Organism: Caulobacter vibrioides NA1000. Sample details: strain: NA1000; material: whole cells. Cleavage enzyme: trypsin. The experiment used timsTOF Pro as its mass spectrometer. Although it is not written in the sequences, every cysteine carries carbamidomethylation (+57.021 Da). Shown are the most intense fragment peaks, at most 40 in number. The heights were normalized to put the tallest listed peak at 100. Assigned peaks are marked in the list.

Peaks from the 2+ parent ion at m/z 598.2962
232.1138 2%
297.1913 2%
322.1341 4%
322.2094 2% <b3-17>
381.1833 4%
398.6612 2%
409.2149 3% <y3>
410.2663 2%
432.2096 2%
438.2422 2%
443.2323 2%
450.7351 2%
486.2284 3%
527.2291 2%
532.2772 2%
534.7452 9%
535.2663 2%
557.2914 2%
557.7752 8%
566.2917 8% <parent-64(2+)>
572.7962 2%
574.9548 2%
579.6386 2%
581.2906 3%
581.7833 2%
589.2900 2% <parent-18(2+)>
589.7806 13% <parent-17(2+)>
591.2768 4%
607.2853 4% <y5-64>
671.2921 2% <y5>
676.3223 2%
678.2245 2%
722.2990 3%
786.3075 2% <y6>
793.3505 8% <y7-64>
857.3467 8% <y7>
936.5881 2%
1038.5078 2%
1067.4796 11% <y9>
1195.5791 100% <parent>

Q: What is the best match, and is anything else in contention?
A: {"KPIADM(+15.99)DAYR": "strong"}

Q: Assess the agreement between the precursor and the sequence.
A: Against the calculated m/z of 598.2924, the error is +6.3 ppm.

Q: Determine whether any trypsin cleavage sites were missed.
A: No missed cleavages.

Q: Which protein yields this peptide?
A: NADP-dependent malic enzyme (CCNA_03663, A0A0H3CFK2), residues 417 to 426.